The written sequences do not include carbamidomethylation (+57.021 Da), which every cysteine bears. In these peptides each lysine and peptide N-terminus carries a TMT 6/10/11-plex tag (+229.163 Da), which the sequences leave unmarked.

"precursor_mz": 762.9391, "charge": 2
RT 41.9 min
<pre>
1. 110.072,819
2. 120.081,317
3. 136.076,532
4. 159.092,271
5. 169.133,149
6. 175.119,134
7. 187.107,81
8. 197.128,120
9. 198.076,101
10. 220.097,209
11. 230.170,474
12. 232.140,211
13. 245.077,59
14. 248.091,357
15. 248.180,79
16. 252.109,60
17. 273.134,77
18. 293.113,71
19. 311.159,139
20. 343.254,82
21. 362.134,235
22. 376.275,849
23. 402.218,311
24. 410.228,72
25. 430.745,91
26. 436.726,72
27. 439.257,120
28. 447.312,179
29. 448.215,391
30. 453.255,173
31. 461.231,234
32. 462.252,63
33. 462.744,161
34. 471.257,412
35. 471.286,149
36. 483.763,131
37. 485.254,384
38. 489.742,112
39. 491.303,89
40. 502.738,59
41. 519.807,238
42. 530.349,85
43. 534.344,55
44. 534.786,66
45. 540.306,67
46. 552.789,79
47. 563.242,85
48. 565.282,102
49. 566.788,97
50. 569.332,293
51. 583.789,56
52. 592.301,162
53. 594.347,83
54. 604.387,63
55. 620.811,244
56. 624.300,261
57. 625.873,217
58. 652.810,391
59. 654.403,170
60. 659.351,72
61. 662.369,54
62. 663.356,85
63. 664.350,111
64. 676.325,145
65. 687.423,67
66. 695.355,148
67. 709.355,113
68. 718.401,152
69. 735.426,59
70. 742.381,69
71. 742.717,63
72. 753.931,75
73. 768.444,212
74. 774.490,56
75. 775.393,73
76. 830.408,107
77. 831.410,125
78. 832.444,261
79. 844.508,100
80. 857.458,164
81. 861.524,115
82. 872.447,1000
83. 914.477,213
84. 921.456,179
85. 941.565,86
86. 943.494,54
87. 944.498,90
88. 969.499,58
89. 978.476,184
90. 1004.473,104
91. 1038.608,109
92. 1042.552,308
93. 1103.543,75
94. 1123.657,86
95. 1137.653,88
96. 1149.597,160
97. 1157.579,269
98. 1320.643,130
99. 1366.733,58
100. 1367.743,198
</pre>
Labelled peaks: 376.275 y1+, 491.303 y2+, 604.387 y3+, 774.490 y5+, 861.524 y6+, 1123.657 y8+, 402.218 b2+, 565.282 b3+, 664.350 b4+, 1149.597 b9+, 753.931 p-H2O++, 136.076 imm. Y, 230.170 cleaved tag
Potential peptides:
1. GDYVSGLLDK [99%]
Elemental formula: C63[13C]8H115N13[15N]2O21
Calculated monoisotopic mass: 1523.8601 Da
Error: +2.3 ppm
Intensity explained: 17%
Bonds covered: 7 of 9
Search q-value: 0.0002
Measured neutral mass: 1523.864 Da
Stretches of unproven order: G1-D2, G6-L7

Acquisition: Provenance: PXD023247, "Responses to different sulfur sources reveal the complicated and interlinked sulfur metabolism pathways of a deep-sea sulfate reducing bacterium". Sample: Oceanidesulfovibrio marinus. The protease used was trypsin. These are HCD spectra acquired on Q Exactive Plus.